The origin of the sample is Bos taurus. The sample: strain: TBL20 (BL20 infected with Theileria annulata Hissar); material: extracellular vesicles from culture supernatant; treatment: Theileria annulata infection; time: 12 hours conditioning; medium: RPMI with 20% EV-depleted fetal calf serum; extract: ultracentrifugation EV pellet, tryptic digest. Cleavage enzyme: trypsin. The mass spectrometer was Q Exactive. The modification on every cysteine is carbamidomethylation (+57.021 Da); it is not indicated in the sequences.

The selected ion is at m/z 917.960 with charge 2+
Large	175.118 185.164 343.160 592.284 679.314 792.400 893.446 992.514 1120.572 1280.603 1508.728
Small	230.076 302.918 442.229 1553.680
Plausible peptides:
#1 VLDGGICQVTLSCSVAR (prob. 99%)
Explained intensity: 93% | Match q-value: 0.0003 | Precursor neutral mass: 1833.905 Da | Order taken from the database: V1-G5, C13-A16
Interpreted peaks:
175.118,y1
592.284,y5
679.314,y6
792.400,y7
893.446,y8
992.514,y9
1120.572,y10
1280.603,y11
442.229,b5
185.164,a2
230.076,internal DGG
343.160,internal LDGG